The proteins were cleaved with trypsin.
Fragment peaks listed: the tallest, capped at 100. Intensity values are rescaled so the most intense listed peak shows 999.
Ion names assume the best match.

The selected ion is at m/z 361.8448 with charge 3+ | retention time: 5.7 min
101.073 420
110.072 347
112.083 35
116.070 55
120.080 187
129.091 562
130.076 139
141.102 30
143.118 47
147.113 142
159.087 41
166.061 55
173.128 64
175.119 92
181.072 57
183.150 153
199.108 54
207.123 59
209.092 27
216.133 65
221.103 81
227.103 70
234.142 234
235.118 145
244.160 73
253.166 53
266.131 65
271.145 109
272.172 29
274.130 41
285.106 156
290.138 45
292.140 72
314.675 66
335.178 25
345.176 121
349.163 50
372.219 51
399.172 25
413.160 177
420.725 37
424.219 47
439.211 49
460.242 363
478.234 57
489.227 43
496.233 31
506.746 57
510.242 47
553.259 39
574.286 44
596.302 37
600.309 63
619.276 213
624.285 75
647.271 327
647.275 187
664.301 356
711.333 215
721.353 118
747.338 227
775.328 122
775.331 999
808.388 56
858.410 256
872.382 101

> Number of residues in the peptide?
10 residues in total.

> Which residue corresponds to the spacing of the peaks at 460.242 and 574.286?
The residue matching the gap of 114.044 is asparagine (N), residue mass 114.043.

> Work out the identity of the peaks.
101.07 -> a2, 460.24 -> y4, 110.07 -> imm. H, 858.41 -> y7, 234.14 -> y2, 120.08 -> imm. F, 147.11 -> y1, 345.18 -> y3-H2O, 721.35 -> b7, 624.29 -> b6, 292.14 -> int. GPH, 216.13 -> y2-H2O, 506.75 -> y9^2+, 478.23 -> y8^2+, 439.21 -> int. GPHF, 510.24 -> b5, 574.29 -> y5, 496.23 -> int. PHFN

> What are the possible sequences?
AGPHFNPESK 0.99

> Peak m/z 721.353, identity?
That's b7 at m/z 721.353, in other words the first 7 residues (AGPHFNP), charge 1+.

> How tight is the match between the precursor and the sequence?
Error -1.8 ppm vs. calculated m/z 361.8454.

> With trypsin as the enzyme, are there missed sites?
No, none.

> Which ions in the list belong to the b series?
b5, b6 and b7.